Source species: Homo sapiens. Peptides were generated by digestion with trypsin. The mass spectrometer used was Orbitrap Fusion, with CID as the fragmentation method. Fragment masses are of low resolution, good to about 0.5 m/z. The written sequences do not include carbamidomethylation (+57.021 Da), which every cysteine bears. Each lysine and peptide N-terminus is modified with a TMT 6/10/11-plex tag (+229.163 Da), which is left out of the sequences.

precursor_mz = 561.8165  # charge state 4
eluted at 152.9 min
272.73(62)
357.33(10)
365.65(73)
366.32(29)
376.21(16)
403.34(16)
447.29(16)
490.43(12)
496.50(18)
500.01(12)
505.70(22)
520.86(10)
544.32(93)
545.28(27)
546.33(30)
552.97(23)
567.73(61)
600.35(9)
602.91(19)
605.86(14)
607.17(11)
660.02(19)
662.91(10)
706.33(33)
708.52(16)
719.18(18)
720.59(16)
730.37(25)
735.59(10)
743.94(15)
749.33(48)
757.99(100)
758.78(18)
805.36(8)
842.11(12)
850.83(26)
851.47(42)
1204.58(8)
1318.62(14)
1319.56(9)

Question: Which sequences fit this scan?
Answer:
1. TEFVVDNGLNPVWPAK [confident]

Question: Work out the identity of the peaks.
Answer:
757.99	b12++
544.32	y3+
365.65	y4++
272.73	y3++
706.33	b4+
546.33	b8++
545.28	y3+ 13C
850.83	b13++
730.37	y4+
660.02	b10++
602.91	b9++
403.34	b5++
447.29	y2+
376.21	y1+
720.59	y11++
708.52	b11++
605.86	y9++
1318.62	b10+
842.11	b13-H2O++
607.17	b3+
662.91	y10++
520.86	y7++
1319.56	b10+ 13C
805.36	b5+
1204.58	b9+

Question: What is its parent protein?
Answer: 1-phosphatidylinositol 4,5-bisphosphate phosphodiesterase gamma-1 (PLCG1, P19174), residues 1128 to 1143.

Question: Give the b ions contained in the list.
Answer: b3, b4, b5, b8, b9, b10, b11, b12 and b13.